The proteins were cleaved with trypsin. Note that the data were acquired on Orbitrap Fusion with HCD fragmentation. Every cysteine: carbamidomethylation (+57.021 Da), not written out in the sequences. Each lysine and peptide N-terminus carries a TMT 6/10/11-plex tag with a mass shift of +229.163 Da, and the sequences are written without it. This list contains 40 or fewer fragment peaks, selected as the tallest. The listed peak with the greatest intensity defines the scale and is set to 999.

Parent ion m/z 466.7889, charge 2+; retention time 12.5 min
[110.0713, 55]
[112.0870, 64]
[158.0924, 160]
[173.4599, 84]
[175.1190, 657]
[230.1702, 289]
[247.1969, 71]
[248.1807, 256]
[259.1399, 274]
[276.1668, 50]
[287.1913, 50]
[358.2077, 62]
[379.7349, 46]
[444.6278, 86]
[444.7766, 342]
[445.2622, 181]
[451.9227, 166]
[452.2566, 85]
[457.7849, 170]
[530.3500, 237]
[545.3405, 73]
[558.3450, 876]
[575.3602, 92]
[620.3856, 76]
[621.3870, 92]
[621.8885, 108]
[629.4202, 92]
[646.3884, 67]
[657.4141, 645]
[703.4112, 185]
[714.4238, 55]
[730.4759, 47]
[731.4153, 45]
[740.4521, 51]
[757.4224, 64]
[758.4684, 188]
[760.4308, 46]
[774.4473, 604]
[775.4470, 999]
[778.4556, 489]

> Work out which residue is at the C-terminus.
Arginine (R).

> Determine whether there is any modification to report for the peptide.
No modifications to list.

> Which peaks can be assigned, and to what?
175.1190 [y1], 276.1668 [y2], 545.3405 [y5], 646.3884 [y6], 287.1913 [b1], 445.2622 [b3], 558.3450 [b4], 657.4141 [b5], 758.4684 [b6], 158.0924 [y1-NH3], 259.1399 [y2-NH3], 358.2077 [y3-NH3], 740.4521 [b6-H2O], 530.3500 [a4], 629.4202 [a5], 457.7849 [parent-H2O++], 112.0870 [Imm-R-NH3], 230.1702 [cleaved tag]

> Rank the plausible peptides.
1. GTGIVTR - 0.99

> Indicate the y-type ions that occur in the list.
y1, y2, y5 and y6.

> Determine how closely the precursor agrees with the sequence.
Referenced to the computed m/z of 466.7900, the error is -2.3 ppm.

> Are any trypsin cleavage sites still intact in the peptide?
No, none.